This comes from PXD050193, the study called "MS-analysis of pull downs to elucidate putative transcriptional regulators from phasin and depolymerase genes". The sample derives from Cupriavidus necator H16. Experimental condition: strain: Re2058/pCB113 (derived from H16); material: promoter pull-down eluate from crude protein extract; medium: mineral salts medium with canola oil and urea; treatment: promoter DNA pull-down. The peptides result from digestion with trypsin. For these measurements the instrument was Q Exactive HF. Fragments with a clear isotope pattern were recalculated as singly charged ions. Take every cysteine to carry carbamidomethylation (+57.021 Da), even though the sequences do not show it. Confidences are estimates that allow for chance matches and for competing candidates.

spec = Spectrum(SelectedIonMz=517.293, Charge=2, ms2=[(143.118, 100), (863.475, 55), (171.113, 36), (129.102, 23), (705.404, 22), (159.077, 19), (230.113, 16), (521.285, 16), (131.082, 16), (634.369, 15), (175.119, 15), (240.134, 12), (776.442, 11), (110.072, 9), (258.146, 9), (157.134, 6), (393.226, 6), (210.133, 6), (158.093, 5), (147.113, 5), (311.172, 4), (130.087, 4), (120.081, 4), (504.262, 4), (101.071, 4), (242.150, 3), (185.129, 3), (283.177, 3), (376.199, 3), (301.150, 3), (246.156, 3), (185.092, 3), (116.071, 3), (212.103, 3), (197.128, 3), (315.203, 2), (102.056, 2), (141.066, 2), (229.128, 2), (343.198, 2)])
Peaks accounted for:
175.119	y1
246.156	y2
393.226	y3
521.285	y4
634.369	y5
705.404	y6
776.442	y7
863.475	y8
171.113	b2
258.146	b3
158.093	y1-NH3
229.128	y2-NH3
376.199	y3-NH3
504.262	y4-NH3
240.134	b3-H2O
311.172	b4-H2O
143.118	a2
131.082	SA-CO internal
141.066	SA-H2O internal
157.134	AI-CO internal
159.077	SA internal
185.129	AI internal
212.103	SAA-H2O internal
230.113	SAA internal
242.150	IQ internal
343.198	SAAI internal
101.071	imm Q
120.081	imm F
Peptide call: AVSAAIQFAR (99%)
PTMs: none | Chemical formula: C46H76N14O13 | Calculated mass: 1032.5716 Da | Share of listed intensity explained: 85% | Cleavages seen: 8 of 9 | Source protein: Universal stress protein (H16_A1211, Q0KCB9) | Location: 18-27 | Taxon: Cupriavidus necator | Measured neutral mass: 1032.571 Da